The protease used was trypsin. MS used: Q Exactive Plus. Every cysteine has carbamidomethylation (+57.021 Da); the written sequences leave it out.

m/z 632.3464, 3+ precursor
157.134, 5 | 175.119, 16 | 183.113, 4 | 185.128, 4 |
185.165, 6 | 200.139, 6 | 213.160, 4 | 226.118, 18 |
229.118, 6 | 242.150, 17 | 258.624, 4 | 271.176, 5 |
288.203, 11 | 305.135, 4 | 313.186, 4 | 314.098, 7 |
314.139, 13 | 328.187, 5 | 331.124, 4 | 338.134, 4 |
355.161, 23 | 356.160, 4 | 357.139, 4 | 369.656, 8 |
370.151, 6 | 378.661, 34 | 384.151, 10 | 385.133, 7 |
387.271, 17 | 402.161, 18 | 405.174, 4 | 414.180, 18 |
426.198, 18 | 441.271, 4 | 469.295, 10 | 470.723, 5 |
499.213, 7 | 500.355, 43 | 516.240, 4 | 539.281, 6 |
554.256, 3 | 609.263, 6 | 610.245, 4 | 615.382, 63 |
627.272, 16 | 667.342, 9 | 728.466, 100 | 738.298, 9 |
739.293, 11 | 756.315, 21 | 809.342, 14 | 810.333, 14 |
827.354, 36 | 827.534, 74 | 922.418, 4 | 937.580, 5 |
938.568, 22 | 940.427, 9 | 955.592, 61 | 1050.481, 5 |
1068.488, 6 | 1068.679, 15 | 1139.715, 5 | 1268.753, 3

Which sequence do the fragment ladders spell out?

Charge 3+ and m/z 632.3464 put the neutral mass of the precursor at 1894.017 Da.

y ions read from the C-terminal end; the starting point is water plus a proton (19.018):
y1 175.119: +156.101 = R
y2 288.203: +113.084 = L/I
y3 387.271: +99.068 = V
y4 500.355: +113.084 = L/I
y5 615.382: +115.027 = D
y6 728.466: +113.084 = L/I
y7 827.534: +99.068 = V
y8 955.592: +128.058 = Q
y9 1068.679: +113.087 = L/I
y10 1139.715: +71.036 = A
y11 1268.753: +129.038 = E
Going from the last y ion to the whole peptide (MH+): 626.27 = a stretch of undetermined residues

The b ions, taken from the N-terminus, build up from a proton (1.007):
b ion 331.124: +330.117 = a stretch of undetermined residues
b ion 402.161: +71.037 = A
b ion 499.213: +97.052 = P
b ion 627.272: +128.059 = Q
b ion 756.315: +129.043 = E
b ion 827.354: +71.039 = A
b ion 1068.488: +241.134 = a mass that would fit L/I + Q

These singly charged ions give only part of the sequence: {330.117}APQEALQVLDLVLR. L = Leu or Ile.

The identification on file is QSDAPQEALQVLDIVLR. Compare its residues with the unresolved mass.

330.117: QSD, 330.118 by calculation
Whole peptide: calculated 1894.016 Da, measured 1894.017.

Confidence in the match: almost certain
Identified fragments: 157.13 internal AL-CO, 175.12 y1, 185.13 internal AL, 185.17 internal VL-CO, 213.16 internal VL, 226.12 internal PQ, 229.12 internal LD, 242.15 internal LQ, 271.18 y2-NH3, 288.20 y2, 313.19 internal ALQ, 314.10 b3-NH3, 328.19 internal VLD, 331.12 b3, 355.16 internal PQE, 384.15 b4-H2O, 385.13 b4-NH3, 387.27 y3, 402.16 b4, 426.20 internal APQE, 441.27 internal VLDI, 469.30 y8-H2O^2+, 499.21 b5, 500.36 y4, 539.28 internal PQEAL, 609.26 b6-H2O, 610.25 b6-NH3, 615.38 y5, 627.27 b6, 667.34 internal PQEALQ, 728.47 y6, 738.30 b7-H2O, 739.29 b7-NH3, 756.32 b7, 809.34 b8-H2O, 810.33 b8-NH3, 827.35 b8, 827.53 y7, 922.42 b9-H2O, 937.58 y8-H2O, 938.57 y8-NH3, 955.59 y8, 1050.48 b10-H2O, 1068.49 b10, 1068.68 y9, 1139.72 y10, 1268.75 y11